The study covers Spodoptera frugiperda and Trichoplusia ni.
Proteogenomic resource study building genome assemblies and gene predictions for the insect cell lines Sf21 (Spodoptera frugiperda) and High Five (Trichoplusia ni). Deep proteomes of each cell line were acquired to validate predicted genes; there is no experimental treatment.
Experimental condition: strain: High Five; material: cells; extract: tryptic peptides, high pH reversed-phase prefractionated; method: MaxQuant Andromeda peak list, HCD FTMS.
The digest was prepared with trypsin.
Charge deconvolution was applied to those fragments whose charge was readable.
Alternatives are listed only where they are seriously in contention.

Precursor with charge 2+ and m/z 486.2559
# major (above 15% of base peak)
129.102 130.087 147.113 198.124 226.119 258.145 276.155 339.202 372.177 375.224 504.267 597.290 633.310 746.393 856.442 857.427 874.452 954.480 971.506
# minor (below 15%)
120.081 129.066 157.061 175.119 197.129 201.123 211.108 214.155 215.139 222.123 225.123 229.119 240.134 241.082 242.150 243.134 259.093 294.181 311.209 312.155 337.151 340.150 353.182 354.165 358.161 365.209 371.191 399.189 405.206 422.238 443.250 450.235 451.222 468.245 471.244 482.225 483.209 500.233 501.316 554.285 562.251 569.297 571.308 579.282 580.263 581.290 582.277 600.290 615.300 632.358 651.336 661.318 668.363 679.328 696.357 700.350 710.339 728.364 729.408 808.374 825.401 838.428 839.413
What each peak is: 147.113 [y(1) +K]; 276.155 [y(2) +E]; 375.224 [y(3) +V]; 504.267 [y(4) +E]; 633.310 [y(5) +E]; 746.393 [y(6) +I]; 874.452 [y(7) +Q]; 226.119 [b(2) +PQ]; 339.202 [b(3) +I]; 468.245 [b(4) +E]; 597.290 [b(5) +E]; 696.357 [b(6) +V]; 825.401 [b(7) +E]; 129.102 [y(1)-18]; 130.087 [y(1)-17]; 258.145 [y(2)-18]; 615.300 [y(5)-18]; 856.442 [y(7)-18]; 857.427 [y(7)-17]; 450.235 [b(4)-18]; 451.222 [b(4)-17]; 579.282 [b(5)-18]; 580.263 [b(5)-17]; 679.328 [b(6)-17]; 808.374 [b(7)-17]; 198.124 [a(2)]; 311.209 [a(3)]; 569.297 [a(5)]; 668.363 [a(6)]; 971.506 [p]; 201.123 [int(EV-28)]; 211.108 [int(EV-18)]; 214.155 [int(QI-28)]; 215.139 [int(IE-28)]; 225.123 [int(IE-18)]; 229.119 [int(EV)]; 241.082 [int(EE-18)]; 242.150 [int(QI)]; 243.134 [int(IE)]; 259.093 [int(EE)]; 340.150 [int(EEV-18)]; 353.182 [int(QIE-18)]; 354.165 [int(IEE-18)]; 358.161 [int(EEV)]; 371.191 [int(QIE)]; 372.177 [int(IEE)]; 471.244 [int(IEEV)]; 500.233 [int(QIEE)]
Proposed peptides:
* PQIEEVEK	confident
PTMs: none | Formula: C42H70N10O16 | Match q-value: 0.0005 | Protein match: Eukaryotic translation initiation factor 4 gamma 3 isoform X1 (LOC113495640, A0A7E5VPR5) | Position in protein: 510-517 | Protein's organism: Trichoplusia ni